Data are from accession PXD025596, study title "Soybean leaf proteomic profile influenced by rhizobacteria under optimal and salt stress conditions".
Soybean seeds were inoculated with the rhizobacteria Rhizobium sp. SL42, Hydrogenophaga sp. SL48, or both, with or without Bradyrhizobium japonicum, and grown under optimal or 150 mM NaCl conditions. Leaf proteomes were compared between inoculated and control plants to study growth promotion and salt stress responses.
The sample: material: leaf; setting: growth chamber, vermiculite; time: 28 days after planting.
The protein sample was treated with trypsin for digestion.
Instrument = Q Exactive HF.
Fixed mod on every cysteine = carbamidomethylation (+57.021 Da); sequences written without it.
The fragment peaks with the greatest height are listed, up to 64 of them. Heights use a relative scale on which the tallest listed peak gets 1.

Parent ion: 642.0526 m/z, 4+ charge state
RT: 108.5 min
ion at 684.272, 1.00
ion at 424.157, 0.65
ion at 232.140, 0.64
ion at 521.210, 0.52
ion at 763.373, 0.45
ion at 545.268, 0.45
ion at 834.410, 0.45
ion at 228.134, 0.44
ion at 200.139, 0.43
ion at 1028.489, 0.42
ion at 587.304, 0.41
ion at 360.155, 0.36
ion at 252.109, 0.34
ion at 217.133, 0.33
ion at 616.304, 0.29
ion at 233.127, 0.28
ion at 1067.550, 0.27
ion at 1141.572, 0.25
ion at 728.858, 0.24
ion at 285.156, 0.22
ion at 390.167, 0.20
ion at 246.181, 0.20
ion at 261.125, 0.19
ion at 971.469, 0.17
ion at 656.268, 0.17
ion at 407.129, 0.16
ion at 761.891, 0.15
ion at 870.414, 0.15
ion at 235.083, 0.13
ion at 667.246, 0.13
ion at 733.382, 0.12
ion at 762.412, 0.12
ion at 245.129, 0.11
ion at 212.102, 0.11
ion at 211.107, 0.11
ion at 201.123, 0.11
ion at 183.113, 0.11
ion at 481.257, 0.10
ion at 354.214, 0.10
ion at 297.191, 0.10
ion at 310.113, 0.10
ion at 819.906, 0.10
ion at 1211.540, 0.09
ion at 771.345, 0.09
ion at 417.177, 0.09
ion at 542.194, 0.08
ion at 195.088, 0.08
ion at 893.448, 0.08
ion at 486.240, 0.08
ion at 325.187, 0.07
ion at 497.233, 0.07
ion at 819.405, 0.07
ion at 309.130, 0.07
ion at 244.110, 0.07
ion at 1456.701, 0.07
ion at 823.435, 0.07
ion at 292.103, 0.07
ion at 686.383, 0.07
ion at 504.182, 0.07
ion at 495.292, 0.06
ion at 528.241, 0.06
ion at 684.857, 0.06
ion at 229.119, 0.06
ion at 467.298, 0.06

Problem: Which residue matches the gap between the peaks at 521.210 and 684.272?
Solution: gap=163.062; residue=tyrosine (Y); residue mass=163.063

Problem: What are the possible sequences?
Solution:
- NHGDPYPFDGPGGILGHAFAPTDGR: 99%

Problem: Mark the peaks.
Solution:
| m/z | ion |
|---|---|
| 232.140 | y(2)+ |
| 545.268 | y(5)+ |
| 616.304 | y(6)+ |
| 763.373 | y(7)+ |
| 834.410 | y(8)+ |
| 971.469 | y(9)+ |
| 486.240 | y(9)++ |
| 1028.489 | y(10)+ |
| 1141.572 | y(11)+ |
| 684.857 | y(14)++ |
| 733.382 | y(15)++ |
| 761.891 | y(16)++ |
| 819.405 | y(17)++ |
| 252.109 | b(2)+ |
| 309.130 | b(3)+ |
| 424.157 | b(4)+ |
| 521.210 | b(5)+ |
| 684.272 | b(6)+ |
| 656.268 | b(13)++ |
| 528.241 | y(5)-NH3+ |
| 235.083 | b(2)-NH3+ |
| 292.103 | b(3)-NH3+ |
| 407.129 | b(4)-NH3+ |
| 504.182 | b(5)-NH3+ |
| 667.246 | b(6)-NH3+ |
| 195.088 | internal-HG |
| 212.102 | internal-GPG |
| 217.133 | internal-PF-CO |
| 233.127 | internal-PY-CO |
| 245.129 | internal-PF |
| 261.125 | internal-PY |
| 310.113 | internal-HGD |
| 325.187 | internal-PGGI |
| 360.155 | internal-PFD |
| 417.177 | internal-PFDG |
| 495.292 | internal-PGGILG |
| 819.906 | y(17)++ M+1 |
Probably mixed in: NLGWPYEPFHVPEDVK (3+), giving b(2)+ 228.134, y(2)+ 246.181, b(3)+ 285.156, y(5)+ 587.304, y(7)+ 823.435, y(9)+ 1067.550, y(12)+ 1456.701